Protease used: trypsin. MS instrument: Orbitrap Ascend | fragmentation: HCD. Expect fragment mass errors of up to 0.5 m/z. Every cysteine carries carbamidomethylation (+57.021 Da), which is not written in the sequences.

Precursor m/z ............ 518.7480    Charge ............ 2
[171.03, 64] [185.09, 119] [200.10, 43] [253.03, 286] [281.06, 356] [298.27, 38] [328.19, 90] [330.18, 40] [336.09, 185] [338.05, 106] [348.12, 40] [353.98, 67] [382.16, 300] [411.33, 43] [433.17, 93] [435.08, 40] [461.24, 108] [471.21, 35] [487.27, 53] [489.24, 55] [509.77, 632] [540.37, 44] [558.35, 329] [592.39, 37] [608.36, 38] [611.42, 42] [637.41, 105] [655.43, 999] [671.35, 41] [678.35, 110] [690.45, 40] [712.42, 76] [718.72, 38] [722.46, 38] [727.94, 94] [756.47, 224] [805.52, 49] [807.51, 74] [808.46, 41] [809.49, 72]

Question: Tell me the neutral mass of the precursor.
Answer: (m/z − 1.00728) × 2 = 1035.481 Da.

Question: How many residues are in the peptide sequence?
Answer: 8 amino acid residues.

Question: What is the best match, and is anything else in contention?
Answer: LNPGCFYR(+10.01)
ID confidence: 95%

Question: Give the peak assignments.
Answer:
mz,ion
185.09,y1
655.43,y4
328.19,y4++
712.42,y5
809.49,y6
382.16,b4
330.18,y2-H2O
637.41,y4-H2O
671.35,b6-H2O
200.10,a2
509.77,precursor-H2O++

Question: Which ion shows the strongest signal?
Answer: The peak at m/z 655.43 comes from y4, that is, the last 4 residues (CFYR), charge 1+.